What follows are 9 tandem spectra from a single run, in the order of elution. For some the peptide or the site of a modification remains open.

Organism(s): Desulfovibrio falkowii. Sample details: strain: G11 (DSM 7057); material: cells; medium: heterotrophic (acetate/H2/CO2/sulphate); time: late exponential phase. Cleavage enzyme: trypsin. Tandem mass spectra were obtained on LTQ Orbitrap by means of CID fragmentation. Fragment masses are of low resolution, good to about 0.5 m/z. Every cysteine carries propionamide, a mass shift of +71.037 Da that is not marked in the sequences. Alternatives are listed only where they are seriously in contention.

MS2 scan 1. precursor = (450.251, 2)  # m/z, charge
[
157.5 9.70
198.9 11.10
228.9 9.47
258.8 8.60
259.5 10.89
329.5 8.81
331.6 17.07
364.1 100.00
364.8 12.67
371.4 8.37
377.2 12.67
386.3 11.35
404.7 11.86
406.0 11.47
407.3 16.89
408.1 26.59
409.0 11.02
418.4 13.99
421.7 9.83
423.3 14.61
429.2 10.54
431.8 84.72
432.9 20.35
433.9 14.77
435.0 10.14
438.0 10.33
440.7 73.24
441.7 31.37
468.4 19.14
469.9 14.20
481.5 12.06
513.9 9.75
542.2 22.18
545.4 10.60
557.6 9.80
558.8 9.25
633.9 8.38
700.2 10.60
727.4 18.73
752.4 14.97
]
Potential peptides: {"LDAALSPGR": "30%"}
Fragment assignments: 228.9 is b2, 371.4 is b4

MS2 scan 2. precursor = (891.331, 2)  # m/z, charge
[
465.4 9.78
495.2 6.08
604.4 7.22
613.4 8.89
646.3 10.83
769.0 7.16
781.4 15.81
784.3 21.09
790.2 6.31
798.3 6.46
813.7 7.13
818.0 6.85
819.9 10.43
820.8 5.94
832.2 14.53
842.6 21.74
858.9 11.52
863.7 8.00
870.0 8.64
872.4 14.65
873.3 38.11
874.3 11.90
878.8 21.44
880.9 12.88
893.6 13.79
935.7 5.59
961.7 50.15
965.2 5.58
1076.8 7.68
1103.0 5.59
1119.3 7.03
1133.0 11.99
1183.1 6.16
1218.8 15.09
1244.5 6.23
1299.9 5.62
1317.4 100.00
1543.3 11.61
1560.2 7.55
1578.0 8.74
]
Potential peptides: unidentified

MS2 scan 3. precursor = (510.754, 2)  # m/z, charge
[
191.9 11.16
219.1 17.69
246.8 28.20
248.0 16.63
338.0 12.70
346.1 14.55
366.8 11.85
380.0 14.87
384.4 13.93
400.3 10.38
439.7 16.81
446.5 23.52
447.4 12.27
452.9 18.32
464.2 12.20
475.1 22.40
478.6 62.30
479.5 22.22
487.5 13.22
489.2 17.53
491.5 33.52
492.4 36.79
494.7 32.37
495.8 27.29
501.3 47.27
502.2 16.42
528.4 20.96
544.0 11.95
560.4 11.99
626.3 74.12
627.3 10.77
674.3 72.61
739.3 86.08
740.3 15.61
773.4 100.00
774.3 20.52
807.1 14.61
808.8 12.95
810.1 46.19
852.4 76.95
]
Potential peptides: unidentified

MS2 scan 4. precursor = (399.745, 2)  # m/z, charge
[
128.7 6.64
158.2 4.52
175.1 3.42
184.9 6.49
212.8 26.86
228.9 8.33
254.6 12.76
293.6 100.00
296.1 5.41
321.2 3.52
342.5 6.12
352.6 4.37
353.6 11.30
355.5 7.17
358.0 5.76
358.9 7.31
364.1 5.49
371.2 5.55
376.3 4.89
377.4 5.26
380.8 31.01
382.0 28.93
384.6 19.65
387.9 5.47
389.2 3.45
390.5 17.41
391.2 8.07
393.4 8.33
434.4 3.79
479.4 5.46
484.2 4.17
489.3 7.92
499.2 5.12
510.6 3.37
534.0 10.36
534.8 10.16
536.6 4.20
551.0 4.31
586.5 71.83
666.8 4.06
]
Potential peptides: {"LVPGSGLR": "40%"}
Fragment assignments: 175.1 is y1, 293.6 is y6 2+, 489.3 is y5, 586.5 is y6

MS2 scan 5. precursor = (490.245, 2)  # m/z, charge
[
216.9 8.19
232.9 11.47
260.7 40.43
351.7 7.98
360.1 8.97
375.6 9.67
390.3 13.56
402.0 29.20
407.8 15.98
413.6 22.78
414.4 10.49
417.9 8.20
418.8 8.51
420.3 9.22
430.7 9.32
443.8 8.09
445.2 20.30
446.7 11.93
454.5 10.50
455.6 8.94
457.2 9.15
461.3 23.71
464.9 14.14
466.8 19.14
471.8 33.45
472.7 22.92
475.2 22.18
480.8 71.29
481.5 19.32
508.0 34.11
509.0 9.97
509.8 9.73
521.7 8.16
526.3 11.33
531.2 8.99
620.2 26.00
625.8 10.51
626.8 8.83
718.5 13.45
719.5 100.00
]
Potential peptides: {"FIVDDGTGR": "60%"}
Fragment assignments: 390.3 is y4, 457.2 is b4-H2O, 475.2 is b4, 480.8 is precursor-H2O 2+, 620.2 is y6, 719.5 is y7

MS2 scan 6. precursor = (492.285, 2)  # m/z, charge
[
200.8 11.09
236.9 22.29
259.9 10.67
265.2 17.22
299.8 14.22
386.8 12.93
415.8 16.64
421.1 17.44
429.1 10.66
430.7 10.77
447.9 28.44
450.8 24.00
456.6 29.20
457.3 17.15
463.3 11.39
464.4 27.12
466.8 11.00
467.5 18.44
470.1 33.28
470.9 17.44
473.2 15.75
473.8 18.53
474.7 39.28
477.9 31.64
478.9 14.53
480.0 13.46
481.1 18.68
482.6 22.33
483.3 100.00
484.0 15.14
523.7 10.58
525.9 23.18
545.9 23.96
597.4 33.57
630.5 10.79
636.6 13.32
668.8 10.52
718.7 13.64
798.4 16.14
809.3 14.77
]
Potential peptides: {"ANSNPVLLR": "65%"}
Fragment assignments: 483.3 is precursor-H2O 2+, 597.4 is y5, 798.4 is y7, 809.3 is b8

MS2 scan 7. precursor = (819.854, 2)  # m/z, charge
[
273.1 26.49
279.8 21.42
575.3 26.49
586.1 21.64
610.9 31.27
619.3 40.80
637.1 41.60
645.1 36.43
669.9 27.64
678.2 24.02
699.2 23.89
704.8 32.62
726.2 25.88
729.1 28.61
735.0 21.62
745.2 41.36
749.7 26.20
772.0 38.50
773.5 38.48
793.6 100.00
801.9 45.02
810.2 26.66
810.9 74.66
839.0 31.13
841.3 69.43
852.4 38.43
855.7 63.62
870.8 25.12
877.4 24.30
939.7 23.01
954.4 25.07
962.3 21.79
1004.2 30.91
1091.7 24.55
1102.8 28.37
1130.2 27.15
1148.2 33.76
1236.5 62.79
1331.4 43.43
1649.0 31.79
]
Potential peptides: not identified

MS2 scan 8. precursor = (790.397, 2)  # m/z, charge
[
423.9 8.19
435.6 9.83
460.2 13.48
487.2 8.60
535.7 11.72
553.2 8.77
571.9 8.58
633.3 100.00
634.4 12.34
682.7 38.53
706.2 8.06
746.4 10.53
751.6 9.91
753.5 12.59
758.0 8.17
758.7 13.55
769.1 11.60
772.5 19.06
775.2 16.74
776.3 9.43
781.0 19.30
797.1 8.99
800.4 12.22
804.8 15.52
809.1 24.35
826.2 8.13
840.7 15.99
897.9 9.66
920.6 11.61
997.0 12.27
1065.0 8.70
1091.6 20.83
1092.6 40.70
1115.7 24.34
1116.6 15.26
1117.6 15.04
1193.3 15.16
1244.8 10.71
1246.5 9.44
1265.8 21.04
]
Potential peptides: unidentified

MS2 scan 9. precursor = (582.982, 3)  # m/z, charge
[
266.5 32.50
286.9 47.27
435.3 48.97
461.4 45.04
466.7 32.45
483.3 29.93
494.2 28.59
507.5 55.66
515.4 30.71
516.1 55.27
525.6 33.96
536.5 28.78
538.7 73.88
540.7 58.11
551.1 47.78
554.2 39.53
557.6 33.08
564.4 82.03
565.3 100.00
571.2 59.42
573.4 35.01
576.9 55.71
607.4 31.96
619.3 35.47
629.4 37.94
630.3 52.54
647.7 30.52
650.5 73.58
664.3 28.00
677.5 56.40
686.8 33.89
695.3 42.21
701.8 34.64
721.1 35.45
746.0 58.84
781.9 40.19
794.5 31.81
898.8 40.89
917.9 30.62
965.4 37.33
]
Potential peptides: {"QKYNLAHIESGAIFR": "85%"}
Modifications: none
Chemical formula: C79H123N23O22
Share of listed intensity explained: 21%
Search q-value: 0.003
Fragment assignments: 435.3 is y3, 515.4 is y9 2+, 551.1 is y10 2+, 576.9 is precursor-H2O 3+, 607.4 is y11 2+, 650.5 is y6, 664.3 is y12 2+, 746.0 is y13 2+